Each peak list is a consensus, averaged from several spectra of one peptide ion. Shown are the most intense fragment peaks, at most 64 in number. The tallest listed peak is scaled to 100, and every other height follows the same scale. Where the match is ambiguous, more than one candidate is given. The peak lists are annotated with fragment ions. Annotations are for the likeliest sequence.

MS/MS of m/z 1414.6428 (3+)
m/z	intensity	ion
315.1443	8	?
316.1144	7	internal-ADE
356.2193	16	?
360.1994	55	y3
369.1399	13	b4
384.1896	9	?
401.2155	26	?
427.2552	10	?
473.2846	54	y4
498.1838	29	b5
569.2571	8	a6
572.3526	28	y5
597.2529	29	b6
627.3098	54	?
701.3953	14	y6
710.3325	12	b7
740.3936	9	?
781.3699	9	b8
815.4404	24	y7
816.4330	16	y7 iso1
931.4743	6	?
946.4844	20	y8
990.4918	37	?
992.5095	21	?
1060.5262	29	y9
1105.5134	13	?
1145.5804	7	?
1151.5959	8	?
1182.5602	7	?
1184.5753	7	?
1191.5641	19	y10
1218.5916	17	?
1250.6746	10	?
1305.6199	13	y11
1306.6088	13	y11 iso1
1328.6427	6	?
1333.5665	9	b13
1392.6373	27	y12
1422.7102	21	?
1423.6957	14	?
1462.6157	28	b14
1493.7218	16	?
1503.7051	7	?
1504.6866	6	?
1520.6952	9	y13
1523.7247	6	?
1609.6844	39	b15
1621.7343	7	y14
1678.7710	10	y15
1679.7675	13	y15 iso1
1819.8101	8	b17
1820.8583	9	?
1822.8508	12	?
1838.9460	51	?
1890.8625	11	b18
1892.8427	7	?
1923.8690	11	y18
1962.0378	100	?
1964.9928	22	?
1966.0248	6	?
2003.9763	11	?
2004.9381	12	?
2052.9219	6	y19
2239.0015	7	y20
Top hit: Q(pyro)AADEVLAGQHDDEFPLAIWQ(deam)TGSGTQSNMNMNEVLANR
Probability: 75%
Also possible: Q(pyro)AADEVLAGQHDDEFPLAIWQTGSGTQSN(deam)MNMNEVLANR - 25%
The fragments leave the site open.
Organism: Escherichia coli

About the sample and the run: Sample origin: Escherichia coli. Fragmentation was done with HCD.